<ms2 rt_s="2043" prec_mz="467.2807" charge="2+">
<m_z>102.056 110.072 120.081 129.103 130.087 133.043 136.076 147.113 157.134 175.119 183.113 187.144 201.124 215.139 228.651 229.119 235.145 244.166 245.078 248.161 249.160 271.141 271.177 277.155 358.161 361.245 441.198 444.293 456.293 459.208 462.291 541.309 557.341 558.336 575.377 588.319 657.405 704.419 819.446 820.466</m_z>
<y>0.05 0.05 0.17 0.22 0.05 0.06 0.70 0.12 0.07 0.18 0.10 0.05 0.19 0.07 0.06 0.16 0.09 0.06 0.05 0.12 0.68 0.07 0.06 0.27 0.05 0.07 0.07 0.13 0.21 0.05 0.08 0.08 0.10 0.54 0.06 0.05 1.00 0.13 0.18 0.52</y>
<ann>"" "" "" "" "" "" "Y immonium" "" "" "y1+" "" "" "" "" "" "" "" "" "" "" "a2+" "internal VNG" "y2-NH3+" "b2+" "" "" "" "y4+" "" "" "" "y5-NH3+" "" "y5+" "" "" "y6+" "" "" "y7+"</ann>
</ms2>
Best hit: IYVNGVLR, near certain
Modifications: none
Elemental formula: C43H72N12O11
Calculated mass: 932.5444 Da
Error: +2.7 ppm
Cleavages seen: 5 of 7
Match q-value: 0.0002
Source protein: Uncharacterized protein LOC116289442 (LOC116289442, A0A6P8H761)
Protein positions: 190-197
Precursor neutral mass: 932.547 Da

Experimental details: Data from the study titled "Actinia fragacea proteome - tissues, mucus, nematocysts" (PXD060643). Material from Actinia fragacea was analysed. Conditions of this sample: extract: SDT buffer protein extract, trypsin digest. Proteolysis: trypsin. Peptides were fragmented with HCD and the spectra were recorded on Q Exactive HF.